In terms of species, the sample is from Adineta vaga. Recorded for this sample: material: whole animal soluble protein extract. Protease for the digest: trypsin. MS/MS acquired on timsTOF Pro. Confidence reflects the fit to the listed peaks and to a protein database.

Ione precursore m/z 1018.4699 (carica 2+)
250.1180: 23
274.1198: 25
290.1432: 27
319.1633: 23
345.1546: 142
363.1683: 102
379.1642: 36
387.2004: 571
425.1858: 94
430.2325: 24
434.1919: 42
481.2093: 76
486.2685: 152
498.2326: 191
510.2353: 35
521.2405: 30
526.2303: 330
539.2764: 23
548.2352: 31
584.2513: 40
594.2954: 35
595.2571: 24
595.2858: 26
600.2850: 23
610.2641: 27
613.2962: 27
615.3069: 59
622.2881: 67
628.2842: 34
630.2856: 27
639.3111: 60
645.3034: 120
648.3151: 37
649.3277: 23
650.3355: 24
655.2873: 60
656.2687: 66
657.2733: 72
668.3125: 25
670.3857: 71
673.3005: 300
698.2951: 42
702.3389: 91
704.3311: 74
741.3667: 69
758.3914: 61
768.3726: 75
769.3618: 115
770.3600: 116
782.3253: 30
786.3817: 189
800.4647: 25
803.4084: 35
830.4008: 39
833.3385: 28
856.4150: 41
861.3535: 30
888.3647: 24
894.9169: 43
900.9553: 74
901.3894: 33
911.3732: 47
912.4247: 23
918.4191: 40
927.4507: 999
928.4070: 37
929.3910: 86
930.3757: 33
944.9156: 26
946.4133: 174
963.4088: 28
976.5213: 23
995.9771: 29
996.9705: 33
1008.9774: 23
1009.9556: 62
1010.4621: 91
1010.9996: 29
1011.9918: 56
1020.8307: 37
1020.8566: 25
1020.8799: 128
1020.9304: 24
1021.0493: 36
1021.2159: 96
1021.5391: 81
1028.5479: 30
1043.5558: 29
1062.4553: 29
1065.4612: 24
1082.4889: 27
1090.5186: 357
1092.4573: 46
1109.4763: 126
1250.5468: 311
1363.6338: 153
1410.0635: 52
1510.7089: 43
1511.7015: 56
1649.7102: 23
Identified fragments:
290.14: y2 +DR
387.20: y3 +P
486.27: y4 +V
615.31: y5 +E
702.34: y6 +S
830.40: y7 +Q
927.45: y8 +P
1090.52: y9 +Y
1250.55: y10 +C(cam)
1363.63: y11 +L
1510.71: y12 +F
944.92: y15²⁺ +TNY
363.17: b3 +FTN
526.23: b4 +Y
673.30: b5 +F
786.38: b6 +L
946.41: b7 +C(cam)
1109.48: b8 +Y
1649.71: b13
345.15: b3-H2O
655.29: b5-H2O
656.27: b5-NH3
768.37: b6-H2O
769.36: b6-NH3
928.41: b7-H2O
929.39: b7-NH3
1092.46: b8-NH3
498.23: a4
645.30: a5
758.39: a6
918.42: a7
1009.96: precursor-NH3²⁺
274.12: int. LC(cam)
379.16: int. TNY
584.25: int. YFLC(cam)
770.36: b6-NH3+i
1010.46: precursor-NH3²⁺+i
1511.70: y12+i
Top hit: FTNYFLC(cam)YPQSEVPDR (confidence 99%)
Modified residues: carbamidomethylation on C7
Calculated mass: 2034.9146 Da
Bond coverage: 13 of 15
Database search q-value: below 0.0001
Observed mass: 2034.925 Da
Order not fixed by the main ion series: T2-N3, D15-R16